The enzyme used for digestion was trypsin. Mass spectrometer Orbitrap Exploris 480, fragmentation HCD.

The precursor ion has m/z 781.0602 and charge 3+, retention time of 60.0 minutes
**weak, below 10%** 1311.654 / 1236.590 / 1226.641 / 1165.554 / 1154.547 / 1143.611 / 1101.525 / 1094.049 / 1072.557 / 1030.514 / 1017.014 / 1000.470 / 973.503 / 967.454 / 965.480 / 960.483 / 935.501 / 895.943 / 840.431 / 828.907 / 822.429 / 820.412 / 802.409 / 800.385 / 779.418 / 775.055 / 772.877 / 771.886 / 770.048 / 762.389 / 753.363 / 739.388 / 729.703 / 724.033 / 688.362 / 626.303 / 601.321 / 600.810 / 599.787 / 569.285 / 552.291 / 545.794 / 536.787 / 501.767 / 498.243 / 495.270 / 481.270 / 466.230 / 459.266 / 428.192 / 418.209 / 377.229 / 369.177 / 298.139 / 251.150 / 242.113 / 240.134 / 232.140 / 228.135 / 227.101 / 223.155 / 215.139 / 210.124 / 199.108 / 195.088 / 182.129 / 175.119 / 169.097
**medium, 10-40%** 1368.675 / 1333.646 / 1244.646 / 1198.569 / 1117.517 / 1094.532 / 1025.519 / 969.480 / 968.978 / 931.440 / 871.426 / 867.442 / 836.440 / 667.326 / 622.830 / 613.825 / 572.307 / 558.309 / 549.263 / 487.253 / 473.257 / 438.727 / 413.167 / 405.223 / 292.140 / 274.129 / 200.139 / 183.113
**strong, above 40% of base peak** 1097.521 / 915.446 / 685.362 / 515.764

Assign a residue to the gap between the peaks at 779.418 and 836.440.
The observed gap, 57.022, agrees with the residue mass of glycine (G), 57.021.

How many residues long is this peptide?
The peptide has 22 residues.

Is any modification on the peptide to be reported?
No, nothing to report.

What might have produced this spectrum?
GPHIFNLGHGITPEADPENVAR (99%)

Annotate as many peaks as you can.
{"y1": 175.119, "int GH": 195.088, "int TP": 199.108, "int NL-CO": 200.139, "int IT": 215.139, "int HI-CO": 223.155, "int PE": 227.101, "int NL": 228.135, "int HI": 251.150, "b3-H2O": 274.129, "b3": 292.140, "int PEA": 298.139, "a4": 377.229, "b4": 405.223, "int PEAD": 413.167, "y4": 459.266, "b9²⁺": 487.253, "int PHIF": 495.270, "b10²⁺": 515.764, "y10²⁺": 549.263, "b5": 552.291, "b11²⁺": 572.307, "y11²⁺": 599.787, "b12-H2O²⁺": 613.825, "b12²⁺": 622.830, "y6": 685.362, "y20³⁺": 729.703, "y14²⁺": 753.363, "b7-NH3": 762.389, "y15-H2O²⁺": 772.877, "precursor-H2O³⁺": 775.055, "b7": 779.418, "y7": 800.385, "b16²⁺": 828.907, "b8": 836.440, "y8": 871.426, "y18²⁺": 968.978, "y18²⁺+i": 969.480, "b9": 973.503, "y9": 1000.470, "y19-NH3²⁺": 1017.014, "y19²⁺": 1025.519, "b10": 1030.514, "y20²⁺": 1094.049, "y10": 1097.521, "b11": 1143.611, "y11": 1198.569, "b12-H2O": 1226.641, "b12": 1244.646, "y12": 1311.654, "y13": 1368.675}